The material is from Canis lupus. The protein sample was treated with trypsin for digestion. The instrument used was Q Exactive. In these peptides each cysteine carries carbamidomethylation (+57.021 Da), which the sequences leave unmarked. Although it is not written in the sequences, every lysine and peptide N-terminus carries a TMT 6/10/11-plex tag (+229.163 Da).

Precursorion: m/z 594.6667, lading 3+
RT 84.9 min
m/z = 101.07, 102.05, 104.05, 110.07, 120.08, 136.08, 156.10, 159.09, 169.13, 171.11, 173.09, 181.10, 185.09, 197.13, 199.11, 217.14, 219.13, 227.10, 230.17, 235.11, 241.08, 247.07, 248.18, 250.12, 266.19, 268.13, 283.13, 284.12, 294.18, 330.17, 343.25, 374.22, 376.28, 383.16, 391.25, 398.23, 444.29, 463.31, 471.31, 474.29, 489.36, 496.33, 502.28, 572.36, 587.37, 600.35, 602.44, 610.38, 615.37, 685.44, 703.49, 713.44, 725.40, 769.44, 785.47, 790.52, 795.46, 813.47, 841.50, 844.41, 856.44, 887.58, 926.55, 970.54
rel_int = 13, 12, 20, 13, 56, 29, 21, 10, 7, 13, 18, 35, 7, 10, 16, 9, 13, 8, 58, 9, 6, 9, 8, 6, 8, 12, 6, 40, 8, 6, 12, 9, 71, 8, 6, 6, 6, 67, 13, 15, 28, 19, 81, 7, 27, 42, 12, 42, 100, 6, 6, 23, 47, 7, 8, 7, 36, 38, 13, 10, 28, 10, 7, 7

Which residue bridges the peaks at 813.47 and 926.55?
The step is 113.08; leucine or isoleucine (L/I) has residue mass 113.08 and matches it.

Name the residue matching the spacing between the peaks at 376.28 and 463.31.
For a gap of 87.03, the match is serine (S), with residue mass 87.03.

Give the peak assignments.
Q immonium 101.07, M immonium 104.05, F immonium 120.08, int PT-CO 171.11, int PT-H2O 181.10, int PT 199.11, intact tag 230.17, int FS 235.11, int MD 247.07, b2 374.22, y1 376.28, y2 463.31, a3 474.29, b3 502.28, a4 587.37, y3 610.38, b4 615.37, y4 725.40, a6 785.47, b6-H2O 795.46, b6 813.47, y5 856.44, b7 926.55

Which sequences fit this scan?
1. GSQLPTIMDFSK | 99%

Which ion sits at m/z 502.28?
m/z: 502.28 | Ion: b3 | Description: the first 3 residues (GSQ), charge 1+

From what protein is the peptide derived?
Apolipoprotein B (APOB, A0A8I3S4D1), residues 616 to 627; the same sequence is also encoded elsewhere (other genes: 1).

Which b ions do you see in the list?
b2, b3, b4, b6 and b7.